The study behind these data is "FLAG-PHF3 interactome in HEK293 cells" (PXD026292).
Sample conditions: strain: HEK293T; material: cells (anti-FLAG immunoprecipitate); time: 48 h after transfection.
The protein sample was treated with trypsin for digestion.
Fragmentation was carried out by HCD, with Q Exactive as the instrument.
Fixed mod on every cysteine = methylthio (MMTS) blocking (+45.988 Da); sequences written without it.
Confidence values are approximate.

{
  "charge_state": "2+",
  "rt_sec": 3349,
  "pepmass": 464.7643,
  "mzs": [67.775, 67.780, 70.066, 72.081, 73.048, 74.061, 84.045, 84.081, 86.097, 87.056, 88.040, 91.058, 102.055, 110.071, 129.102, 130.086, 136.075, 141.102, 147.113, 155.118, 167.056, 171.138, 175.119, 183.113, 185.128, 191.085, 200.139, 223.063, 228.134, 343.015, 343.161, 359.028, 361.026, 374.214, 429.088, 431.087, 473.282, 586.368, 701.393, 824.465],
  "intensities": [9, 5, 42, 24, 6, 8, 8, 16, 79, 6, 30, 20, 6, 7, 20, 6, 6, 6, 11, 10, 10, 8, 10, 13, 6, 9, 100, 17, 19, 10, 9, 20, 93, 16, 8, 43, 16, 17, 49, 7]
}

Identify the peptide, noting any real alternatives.
NIDLVAQR (99%)

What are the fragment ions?
y1+	175.119
y3+	374.214
y4+	473.282
y5+	586.368
y6+	701.393
b2+	228.134
b3+	343.161
a1+	87.056
a2+	200.139
Imm-V	72.081
Imm-Q-NH3	84.045
Imm-L/I	86.097
Imm-D	88.040

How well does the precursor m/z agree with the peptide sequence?
We calculate m/z 464.7642, so the error is +0.3 ppm.